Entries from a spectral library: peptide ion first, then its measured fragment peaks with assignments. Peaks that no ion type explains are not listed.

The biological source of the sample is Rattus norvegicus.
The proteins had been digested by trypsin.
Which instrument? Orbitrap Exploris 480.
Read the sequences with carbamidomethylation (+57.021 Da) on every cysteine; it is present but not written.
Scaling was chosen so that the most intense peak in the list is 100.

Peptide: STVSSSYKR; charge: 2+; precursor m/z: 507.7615
136.08 17 immonium Y
161.09 24 a2
175.12 74 y1
189.09 26 b2
270.14 18 b3-H2O
364.19 13 y6++
413.72 9 y7++
553.31 13 y4
640.34 27 y5
727.37 100 y6
826.44 45 y7
How sure: 99%